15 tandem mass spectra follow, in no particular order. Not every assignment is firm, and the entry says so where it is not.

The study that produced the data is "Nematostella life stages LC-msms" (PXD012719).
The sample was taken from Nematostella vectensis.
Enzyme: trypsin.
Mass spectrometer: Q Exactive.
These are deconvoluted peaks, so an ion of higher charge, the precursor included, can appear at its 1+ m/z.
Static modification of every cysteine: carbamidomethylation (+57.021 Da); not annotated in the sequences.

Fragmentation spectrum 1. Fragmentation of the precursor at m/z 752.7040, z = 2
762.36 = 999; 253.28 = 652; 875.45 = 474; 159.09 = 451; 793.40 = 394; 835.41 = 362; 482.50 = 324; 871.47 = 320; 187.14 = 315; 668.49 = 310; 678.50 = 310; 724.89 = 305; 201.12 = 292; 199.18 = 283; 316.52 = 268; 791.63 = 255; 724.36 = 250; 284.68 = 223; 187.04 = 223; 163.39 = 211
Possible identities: no peptide assigned

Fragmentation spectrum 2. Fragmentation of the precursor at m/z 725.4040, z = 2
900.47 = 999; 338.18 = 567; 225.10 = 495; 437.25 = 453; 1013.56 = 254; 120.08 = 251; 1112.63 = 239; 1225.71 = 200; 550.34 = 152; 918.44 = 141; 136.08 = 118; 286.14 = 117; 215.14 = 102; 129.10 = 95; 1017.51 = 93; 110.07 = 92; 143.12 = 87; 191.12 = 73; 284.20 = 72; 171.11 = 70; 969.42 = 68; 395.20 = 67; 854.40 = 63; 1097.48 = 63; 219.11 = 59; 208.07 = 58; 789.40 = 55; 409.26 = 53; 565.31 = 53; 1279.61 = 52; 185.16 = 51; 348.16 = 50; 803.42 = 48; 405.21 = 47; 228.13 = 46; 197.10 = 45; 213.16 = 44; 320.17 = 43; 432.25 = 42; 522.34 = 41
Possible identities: unassigned

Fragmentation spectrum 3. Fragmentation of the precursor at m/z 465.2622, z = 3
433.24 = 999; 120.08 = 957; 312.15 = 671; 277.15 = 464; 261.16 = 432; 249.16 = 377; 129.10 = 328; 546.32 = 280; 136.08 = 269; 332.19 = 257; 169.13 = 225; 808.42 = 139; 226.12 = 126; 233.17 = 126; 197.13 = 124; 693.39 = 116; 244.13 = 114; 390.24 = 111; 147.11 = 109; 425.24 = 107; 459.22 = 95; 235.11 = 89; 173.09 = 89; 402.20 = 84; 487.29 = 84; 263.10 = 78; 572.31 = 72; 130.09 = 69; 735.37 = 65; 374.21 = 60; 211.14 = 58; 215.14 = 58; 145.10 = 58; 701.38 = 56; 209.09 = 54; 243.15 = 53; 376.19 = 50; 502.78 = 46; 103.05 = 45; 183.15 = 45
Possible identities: {"KTKTDLSLVM(+15.99)NK": "60%"}
Fragment assignments: 147.11 y(1); 261.16 y(2); 129.10 y(1)-H2O; 130.09 y(1)-NH3; 243.15 y(2)-H2O; 244.13 y(2)-NH3

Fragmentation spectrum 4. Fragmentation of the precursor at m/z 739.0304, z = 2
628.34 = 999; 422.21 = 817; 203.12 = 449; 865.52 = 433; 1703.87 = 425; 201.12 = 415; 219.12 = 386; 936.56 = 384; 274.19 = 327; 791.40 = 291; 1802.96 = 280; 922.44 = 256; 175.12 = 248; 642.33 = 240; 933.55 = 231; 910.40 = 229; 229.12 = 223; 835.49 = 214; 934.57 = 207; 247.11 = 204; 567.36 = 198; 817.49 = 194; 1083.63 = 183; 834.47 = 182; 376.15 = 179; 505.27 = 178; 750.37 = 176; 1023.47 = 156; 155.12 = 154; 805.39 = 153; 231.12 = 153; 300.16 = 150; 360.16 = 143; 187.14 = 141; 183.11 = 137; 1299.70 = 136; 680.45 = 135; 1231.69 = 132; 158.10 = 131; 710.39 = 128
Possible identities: no peptide assigned

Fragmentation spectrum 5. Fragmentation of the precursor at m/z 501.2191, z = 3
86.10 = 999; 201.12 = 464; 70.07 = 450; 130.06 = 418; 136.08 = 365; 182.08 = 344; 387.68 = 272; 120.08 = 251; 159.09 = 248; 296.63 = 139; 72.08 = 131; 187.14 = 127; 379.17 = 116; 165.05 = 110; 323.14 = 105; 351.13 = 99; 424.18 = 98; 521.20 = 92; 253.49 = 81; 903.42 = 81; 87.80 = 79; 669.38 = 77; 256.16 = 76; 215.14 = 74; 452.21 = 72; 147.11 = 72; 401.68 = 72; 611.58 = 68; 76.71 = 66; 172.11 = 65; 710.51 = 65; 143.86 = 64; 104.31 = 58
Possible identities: no peptide assigned

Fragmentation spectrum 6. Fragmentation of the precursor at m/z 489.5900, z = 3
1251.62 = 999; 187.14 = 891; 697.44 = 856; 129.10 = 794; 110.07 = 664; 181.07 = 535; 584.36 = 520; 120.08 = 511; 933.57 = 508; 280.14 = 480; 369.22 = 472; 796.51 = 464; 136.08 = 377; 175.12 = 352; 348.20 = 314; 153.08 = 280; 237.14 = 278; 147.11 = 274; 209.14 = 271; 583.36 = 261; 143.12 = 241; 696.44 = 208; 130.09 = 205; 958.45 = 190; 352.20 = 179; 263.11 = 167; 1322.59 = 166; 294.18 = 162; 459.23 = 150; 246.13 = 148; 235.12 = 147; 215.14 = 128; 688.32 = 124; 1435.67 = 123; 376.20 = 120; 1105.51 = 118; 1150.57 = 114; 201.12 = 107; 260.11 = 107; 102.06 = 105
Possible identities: no reliable match

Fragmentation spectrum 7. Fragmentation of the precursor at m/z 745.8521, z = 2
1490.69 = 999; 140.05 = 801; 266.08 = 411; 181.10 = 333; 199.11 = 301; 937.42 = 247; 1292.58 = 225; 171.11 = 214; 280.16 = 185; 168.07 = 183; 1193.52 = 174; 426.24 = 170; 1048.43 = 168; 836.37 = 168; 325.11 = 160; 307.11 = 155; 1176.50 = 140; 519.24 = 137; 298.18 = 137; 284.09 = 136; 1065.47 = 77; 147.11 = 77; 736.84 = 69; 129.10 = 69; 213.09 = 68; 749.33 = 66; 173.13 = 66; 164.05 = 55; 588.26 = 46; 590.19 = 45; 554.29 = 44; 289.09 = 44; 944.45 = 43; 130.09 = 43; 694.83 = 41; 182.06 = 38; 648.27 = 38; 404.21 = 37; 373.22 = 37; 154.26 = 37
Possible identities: unknown

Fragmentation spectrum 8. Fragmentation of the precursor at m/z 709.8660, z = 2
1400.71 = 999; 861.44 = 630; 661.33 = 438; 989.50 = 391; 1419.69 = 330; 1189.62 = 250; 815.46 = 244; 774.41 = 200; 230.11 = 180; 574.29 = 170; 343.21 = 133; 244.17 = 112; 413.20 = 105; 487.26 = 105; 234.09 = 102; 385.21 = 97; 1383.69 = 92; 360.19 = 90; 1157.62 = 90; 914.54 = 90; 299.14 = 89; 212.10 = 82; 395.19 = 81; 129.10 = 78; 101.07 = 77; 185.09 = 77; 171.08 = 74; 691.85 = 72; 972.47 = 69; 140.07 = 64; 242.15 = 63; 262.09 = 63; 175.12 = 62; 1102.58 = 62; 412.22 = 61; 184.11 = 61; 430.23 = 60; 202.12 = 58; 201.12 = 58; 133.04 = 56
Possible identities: no reliable match

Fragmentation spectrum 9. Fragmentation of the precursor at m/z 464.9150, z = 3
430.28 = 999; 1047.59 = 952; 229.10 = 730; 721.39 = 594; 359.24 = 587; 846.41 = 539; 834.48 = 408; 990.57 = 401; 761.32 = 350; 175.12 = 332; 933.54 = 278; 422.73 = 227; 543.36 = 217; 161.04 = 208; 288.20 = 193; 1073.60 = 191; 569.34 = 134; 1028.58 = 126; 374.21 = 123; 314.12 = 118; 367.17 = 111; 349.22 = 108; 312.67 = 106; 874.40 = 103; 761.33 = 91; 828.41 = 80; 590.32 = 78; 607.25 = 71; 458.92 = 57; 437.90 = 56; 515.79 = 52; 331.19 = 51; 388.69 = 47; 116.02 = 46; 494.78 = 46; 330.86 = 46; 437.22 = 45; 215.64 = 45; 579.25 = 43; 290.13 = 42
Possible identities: none found

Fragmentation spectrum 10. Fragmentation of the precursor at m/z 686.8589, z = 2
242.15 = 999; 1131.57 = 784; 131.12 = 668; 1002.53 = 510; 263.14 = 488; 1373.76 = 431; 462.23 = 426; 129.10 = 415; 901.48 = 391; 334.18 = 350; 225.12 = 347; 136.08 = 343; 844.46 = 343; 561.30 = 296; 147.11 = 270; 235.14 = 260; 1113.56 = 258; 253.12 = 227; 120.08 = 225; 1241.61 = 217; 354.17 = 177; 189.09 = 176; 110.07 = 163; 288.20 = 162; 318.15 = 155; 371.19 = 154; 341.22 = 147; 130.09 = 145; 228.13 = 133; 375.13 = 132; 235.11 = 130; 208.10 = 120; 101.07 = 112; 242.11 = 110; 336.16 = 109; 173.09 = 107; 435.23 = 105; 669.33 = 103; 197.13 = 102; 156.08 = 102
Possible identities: unidentified

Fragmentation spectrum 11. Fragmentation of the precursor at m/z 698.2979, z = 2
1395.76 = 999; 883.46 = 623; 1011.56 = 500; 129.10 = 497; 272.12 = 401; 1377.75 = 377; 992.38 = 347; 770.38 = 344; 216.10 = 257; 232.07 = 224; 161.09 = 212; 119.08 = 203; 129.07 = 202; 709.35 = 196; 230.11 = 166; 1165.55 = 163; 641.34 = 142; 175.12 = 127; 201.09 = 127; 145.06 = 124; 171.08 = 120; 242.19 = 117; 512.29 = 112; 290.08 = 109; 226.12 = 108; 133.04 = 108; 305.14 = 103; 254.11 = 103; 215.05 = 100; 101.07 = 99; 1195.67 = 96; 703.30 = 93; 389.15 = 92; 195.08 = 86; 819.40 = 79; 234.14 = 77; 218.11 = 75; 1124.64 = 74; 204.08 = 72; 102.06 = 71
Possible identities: no reliable match

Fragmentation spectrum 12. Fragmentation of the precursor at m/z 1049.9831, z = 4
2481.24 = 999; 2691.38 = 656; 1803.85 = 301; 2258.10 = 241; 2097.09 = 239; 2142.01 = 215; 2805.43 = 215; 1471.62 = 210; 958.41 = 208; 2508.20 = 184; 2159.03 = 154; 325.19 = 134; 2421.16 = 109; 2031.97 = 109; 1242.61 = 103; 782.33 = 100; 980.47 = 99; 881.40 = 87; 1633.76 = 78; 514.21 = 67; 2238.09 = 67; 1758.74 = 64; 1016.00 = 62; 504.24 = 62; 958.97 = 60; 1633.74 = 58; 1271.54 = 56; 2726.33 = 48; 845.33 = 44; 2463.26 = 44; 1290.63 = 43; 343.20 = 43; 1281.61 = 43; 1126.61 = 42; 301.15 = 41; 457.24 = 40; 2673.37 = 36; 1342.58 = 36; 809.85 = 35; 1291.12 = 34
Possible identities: no confident match

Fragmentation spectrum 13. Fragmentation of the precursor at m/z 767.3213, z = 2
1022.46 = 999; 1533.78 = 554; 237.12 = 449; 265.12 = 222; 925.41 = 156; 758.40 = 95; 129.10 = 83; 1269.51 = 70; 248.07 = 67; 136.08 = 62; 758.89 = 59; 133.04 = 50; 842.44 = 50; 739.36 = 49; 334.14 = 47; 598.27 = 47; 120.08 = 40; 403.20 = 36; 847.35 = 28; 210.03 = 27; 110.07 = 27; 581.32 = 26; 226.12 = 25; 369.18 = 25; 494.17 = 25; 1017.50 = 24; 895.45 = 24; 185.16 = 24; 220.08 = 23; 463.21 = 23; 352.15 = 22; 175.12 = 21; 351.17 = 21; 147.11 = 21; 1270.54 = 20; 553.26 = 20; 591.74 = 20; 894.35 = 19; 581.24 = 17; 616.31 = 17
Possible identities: no reliable match

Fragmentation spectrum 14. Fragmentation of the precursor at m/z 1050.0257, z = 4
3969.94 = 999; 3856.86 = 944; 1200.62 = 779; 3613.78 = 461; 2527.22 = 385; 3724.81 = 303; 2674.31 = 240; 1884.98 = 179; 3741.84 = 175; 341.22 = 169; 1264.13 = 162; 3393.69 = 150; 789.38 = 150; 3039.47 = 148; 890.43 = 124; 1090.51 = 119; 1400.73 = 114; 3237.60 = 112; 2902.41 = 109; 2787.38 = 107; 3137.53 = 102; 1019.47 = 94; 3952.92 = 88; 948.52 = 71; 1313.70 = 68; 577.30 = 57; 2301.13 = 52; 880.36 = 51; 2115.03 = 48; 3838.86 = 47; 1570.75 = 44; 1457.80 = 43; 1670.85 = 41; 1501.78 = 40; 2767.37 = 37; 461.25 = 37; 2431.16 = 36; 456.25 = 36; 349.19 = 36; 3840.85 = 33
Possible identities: {"NLLDQGYGVVVHDIFPESVDDLRQLGAGVAETPDEVAMK": "99%"}
Chemical formula: C184H290N48O62S
Bonds covered: 20 of 38
Protein match: 3-hydroxyisobutyrate dehydrogenase (NEMVEDRAFT_v1g178116, A7RHX8)
Protein positions: 50-88
Protein's organism: Nematostella vectensis
Residues the ladder does not order: N1-L2, G6-Y7, G8-V9, P16-E17, S18-V19, L22-V29, P33-D34, E35-V36, A37-K39
Fragment assignments: 349.19 y(3); 577.30 y(5); 789.38 y(7); 890.43 y(8); 1019.47 y(9); 1090.51 y(10); 1884.98 y(18); 2115.03 y(20); 2301.13 y(22); 2527.22 y(24); 1264.13 y(24)++; 2674.31 y(25); 2787.38 y(26); 2902.41 y(27); 3039.47 y(28); 3237.60 y(30); 3393.69 y(32); 3613.78 y(34); 3741.84 y(35); 3856.86 y(36); 3969.94 y(37); 341.22 b(3); 456.25 b(4); 1670.85 b(15); 3724.81 y(35)-NH3; 3838.86 y(36)-H2O; 3952.92 y(37)-NH3

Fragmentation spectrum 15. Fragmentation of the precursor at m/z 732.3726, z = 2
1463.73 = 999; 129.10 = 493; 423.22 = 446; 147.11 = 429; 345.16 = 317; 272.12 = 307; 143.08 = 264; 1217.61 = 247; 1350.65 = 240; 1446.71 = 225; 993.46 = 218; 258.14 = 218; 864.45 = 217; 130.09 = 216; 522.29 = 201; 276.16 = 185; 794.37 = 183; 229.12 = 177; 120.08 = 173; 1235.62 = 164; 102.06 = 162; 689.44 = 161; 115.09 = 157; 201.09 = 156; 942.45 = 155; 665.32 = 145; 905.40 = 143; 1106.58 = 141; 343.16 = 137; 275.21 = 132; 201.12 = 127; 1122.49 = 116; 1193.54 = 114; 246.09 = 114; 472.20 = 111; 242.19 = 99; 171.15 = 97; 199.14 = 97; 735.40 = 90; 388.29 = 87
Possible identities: {"DLENDSTMKIVAK": "85%"}
Chemical formula: C61H106N16O23S
Bonds covered: 5 of 12
Protein match: Protein-serine/threonine phosphatase (NEMVEDRAFT_v1g81300, A7RGX7)
Protein positions: 79-91
Protein's organism: Nematostella vectensis
Residues the ladder does not order: D1-L2, D5-T7, M8-A12
Fragment assignments: 147.11 y(1); 689.44 y(6); 1106.58 y(10); 1235.62 y(11); 229.12 b(2); 472.20 b(4); 129.10 y(1)-H2O; 130.09 y(1)-NH3; 1217.61 y(11)-H2O; 201.12 a(2); 1463.73 prec; 102.06 Imm-E